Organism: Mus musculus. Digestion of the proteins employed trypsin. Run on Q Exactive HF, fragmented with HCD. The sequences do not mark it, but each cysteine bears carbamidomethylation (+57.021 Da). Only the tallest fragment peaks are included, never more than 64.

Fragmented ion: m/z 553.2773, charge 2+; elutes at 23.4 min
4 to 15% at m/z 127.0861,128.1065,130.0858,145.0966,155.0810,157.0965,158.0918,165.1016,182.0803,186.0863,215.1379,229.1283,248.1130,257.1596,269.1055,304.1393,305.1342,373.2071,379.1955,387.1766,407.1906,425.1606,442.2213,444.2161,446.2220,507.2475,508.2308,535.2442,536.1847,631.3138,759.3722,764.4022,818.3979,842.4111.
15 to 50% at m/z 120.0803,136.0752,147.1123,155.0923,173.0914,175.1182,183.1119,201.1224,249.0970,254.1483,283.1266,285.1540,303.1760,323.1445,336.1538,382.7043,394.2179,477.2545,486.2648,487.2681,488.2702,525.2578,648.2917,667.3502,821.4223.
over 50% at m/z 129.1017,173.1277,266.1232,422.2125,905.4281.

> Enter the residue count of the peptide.
The peptide has 10 residues.

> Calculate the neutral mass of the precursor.
Take the m/z, subtract 1.00728, multiply what remains by 2, and you get 1104.540 Da.

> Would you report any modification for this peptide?
No, none.

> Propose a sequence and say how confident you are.
TVSGLTEDQR (99%)

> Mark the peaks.
- 158.0918: y1-NH3
- 173.1277: a2
- 175.1182: y1
- 183.1119: b2-H2O
- 201.1224: b2
- 303.1760: y2
- 444.2161: y8-H2O++
- 648.2917: y5
- 818.3979: y7
- 905.4281: y8